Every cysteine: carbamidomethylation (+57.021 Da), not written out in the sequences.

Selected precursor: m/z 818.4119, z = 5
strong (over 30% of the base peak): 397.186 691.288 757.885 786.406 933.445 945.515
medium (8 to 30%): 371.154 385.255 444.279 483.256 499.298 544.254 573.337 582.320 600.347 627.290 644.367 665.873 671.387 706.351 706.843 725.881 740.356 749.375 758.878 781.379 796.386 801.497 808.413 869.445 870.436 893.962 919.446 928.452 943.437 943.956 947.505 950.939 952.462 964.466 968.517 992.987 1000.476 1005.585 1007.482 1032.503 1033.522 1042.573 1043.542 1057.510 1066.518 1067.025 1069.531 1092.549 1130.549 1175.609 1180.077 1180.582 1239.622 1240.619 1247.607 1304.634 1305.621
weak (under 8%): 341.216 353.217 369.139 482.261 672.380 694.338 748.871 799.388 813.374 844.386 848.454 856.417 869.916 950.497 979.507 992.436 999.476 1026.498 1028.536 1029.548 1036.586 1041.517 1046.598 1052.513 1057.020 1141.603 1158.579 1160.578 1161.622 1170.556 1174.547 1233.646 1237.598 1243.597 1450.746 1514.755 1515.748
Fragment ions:
  341.216 int. QVI
  385.255 y3
  483.256 int. PLGSQ
  499.298 y4
  600.347 y5
  671.387 y6
  725.881 y14-CH4SO++
  748.871 y14-H2O++
  749.375 y14-NH3++
  757.885 y14++
  786.406 y7
  799.388 y15-H2O++
  808.413 y15++
  869.445 y8-CH4SO
  919.446 b16++
  933.445 y8
  947.505 b25+++
  968.517 y9-CH4SO
  992.987 b17++
  1032.503 y9
  1043.542 y19-NH3++
  1057.510 b18-H2O++
  1066.518 b18++
  1067.025 b18++ 13C
  1130.549 b19++
  1160.578 y10
  1180.077 b20++
  1180.582 b20++ 13C
  1240.619 y12-CH4SO
  1247.607 y11
  1304.634 y12
  1514.755 y14
  1515.748 y14 13C
Peptide candidates:
* VFLGQSIDNLHSHFQNFFQVITPLGSQVM[+15.9949]DATNPIR selected as M+1 (confidence 70%)
* VFLGQSIDNLHSHFQNFFQ[+0.9840]VITPLGSQVM[+15.9949]DATNPIR (confidence 15%)
Either deamidation, or the instrument picked a heavier isotope.
Precursor neutral mass: 4087.023 Da (M+1 peak)

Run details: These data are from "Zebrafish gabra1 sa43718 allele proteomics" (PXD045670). The sample was obtained from Danio rerio. TCA precipitation, PreOmics iST tryptic digestion, C18 nanoLC (180 min gradient), Q Exactive Plus DDA top10 positive mode, label-free spectral counts. Experimental condition: material: whole brain homogenate. Digestion was done with trypsin.